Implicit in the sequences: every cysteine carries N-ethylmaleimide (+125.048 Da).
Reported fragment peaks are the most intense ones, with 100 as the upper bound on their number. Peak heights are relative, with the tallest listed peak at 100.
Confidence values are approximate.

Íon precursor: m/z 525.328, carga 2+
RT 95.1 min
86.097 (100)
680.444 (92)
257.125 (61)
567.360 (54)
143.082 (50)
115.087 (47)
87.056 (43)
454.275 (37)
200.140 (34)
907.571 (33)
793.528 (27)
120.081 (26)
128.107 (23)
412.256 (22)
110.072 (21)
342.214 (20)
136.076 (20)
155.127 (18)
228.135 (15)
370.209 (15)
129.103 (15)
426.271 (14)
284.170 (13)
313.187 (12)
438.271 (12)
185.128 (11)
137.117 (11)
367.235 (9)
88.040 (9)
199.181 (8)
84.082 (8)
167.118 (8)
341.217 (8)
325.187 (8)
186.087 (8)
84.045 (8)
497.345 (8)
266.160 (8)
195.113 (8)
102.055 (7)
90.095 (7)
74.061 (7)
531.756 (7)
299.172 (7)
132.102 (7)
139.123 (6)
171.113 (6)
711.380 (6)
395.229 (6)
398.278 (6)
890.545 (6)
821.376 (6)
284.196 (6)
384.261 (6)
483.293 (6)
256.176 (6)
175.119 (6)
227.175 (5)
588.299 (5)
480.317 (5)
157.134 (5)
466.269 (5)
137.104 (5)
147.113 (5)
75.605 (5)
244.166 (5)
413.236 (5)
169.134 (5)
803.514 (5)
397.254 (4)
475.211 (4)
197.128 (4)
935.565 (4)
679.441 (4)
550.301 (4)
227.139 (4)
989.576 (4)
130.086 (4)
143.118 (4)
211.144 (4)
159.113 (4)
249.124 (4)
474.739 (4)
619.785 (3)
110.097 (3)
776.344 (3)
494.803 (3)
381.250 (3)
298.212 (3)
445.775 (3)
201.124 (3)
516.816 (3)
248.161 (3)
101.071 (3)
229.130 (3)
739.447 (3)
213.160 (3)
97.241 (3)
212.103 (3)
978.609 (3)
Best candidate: AANILLGLEK(+8.01), probability 99%
Modified residues: a heavy SILAC label on K10 | Formula: C41[13C]6H84N10[15N]2O14 | Monoisotopic mass: 1048.6372 Da | Backbone bonds with an ion: 9 of 9 | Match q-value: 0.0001 | Source protein: Nucleosomal histone kinase 1 (ball, Q7KRY6) | Taxon: Drosophila melanogaster | Neutral mass: 1048.641 Da
Assignments:
ion	m/z
immonium E-18	84.045
immonium L/I	86.097
immonium N	87.056
immonium E	102.055
a2	115.087
y1-18	137.117
b2	143.082
int. LG-28	143.118
y1	155.127
int. LG	171.113
int. AN	186.087
int. IL-28	199.181
int. NI-28	200.140
int. IL	227.175
int. NI	228.135
a3	229.130
b3	257.125
y2-18	266.160
y2	284.170
int. LLG	284.196
int. ANI	299.172
int. NIL	341.217
a4	342.214
b4	370.209
y3	397.254
int. ANIL	412.256
y8-17^2	445.775
y4	454.275
b5-17	466.269
b5	483.293
precursor-17^2	516.816
y5	567.360
y6	680.444
y7	793.528
y8-17	890.545
y8	907.571
y9	978.609

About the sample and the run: The sample was prepared from Drosophila melanogaster. Sample details: strain: S2R+; material: cells; silac mix: Hakai knockdown (heavy) vs lacZ control knockdown (light), forward. The digest was prepared with trypsin. Precursors were fragmented using HCD; instrument: Q Exactive Plus.